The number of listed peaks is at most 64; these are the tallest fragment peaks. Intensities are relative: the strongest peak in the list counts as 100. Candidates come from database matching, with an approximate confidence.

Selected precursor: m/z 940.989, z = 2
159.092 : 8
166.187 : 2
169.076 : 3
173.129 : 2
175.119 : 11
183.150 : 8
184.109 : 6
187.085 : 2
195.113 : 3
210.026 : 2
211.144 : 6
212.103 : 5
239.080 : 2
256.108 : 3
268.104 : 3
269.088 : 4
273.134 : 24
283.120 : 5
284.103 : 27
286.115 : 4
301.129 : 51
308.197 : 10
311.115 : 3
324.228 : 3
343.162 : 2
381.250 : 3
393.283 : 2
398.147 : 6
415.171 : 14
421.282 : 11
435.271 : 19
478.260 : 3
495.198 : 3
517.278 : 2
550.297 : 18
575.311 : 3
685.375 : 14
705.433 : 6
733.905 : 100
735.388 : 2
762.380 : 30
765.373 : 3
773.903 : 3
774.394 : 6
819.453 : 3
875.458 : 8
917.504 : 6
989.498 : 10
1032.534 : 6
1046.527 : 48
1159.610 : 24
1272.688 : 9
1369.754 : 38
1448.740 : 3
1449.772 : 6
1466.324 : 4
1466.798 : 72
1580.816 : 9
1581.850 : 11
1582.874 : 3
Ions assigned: 733.905 y13(2+); 1466.798 y13; 301.129 b2; 1046.527 y9; 1369.754 y12; 762.380 y6; 284.103 b2-NH3; 1159.610 y10; 273.134 a2; 435.271 y3; 550.297 y4; 685.375 y12(2+); 415.171 b3; 175.119 y1; 421.282 internal-PPLL; 308.197 internal-PPL; 989.498 y8; 1272.688 y11; 183.150 internal-PL-CO; 875.458 y7; 159.092 imm. W; 211.144 internal-PL; 1449.772 y13-NH3; 398.147 b3-NH3; 184.109 internal-NP-CO; 283.120 b2-H2O; 212.103 internal-NP; 495.198 b4-NH3; 324.228 internal-PLL; 195.113 internal-PP; 381.250 internal-PLLG
Sequences that fit:
- NWNPPLLGNLPDDFLR - 99%
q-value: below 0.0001; Order not shown by the fragments: N1-W2, P11-D12, F14-L15

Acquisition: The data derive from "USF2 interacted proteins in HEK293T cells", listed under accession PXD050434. Sample: Homo sapiens. USF2 was identified as a repressor of lysosomal genes, and this study seeks its co-repressor complex. GFP-tagged USF2 was overexpressed in HEK293T cells and pulled down with GFP-Trap beads, and the co-purified proteins were identified by LC-MS/MS. Sample conditions: strain: HEK293T; material: cells; genotype: overexpression of GFP-USF2; treatment: GFP-Trap pull-down (bait GFP-USF2); extract: GFP-Trap eluate. The peptides come from proteins digested with trypsin. Acquired on Orbitrap Exploris 240 with HCD.